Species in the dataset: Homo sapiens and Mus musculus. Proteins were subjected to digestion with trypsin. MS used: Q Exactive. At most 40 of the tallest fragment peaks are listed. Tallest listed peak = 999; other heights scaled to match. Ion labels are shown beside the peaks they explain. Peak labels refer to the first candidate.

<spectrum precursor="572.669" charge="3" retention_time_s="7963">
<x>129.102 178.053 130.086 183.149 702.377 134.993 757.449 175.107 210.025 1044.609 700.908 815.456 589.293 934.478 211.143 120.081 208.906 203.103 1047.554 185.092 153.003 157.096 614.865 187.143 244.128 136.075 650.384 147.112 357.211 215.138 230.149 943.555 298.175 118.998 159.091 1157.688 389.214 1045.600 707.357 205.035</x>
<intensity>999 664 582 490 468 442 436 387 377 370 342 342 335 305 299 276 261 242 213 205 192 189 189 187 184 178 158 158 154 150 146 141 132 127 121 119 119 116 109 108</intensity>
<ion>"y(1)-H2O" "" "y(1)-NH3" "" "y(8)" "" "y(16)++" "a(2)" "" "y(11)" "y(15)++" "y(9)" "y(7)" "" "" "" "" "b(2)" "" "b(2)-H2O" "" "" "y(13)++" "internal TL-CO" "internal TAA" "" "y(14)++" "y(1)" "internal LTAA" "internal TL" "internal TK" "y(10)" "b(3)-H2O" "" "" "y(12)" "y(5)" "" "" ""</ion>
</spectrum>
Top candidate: TTLTAAITKILAEGGGAK (confident)
PTMs: none; Backbone bonds with an ion: 12 of 17; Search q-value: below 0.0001; Order not shown by the fragments: A12-E13, G14-A17